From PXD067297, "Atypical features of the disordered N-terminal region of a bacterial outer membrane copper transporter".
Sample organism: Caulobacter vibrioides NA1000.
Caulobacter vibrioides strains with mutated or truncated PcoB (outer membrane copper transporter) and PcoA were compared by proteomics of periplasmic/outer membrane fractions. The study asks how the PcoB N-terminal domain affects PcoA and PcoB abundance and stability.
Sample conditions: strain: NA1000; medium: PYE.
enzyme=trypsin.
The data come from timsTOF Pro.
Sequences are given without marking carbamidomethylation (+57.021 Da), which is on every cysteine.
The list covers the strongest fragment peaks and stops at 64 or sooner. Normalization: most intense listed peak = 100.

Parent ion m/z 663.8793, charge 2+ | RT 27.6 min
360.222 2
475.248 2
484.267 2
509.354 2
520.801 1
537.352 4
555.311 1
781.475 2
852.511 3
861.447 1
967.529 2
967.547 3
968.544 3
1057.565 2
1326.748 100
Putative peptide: IRPVAPFADAAAK (99%)
Mods: none
Elemental formula: C61H99N17O16
Error: -1.1 ppm
Intensity explained: 95%
Bond coverage: 7 of 12
Precursor neutral mass: 1325.744 Da
Annotation: p+ = 1326.748, b5+ = 537.352, b8+ = 852.511, b9++ = 484.267, y11+ = 1057.565, y5+ = 475.248, b9+ = 967.529, b7+ = 781.475, y4+ = 360.222, a5+ = 509.354, b11++ = 555.311, y9+ = 861.447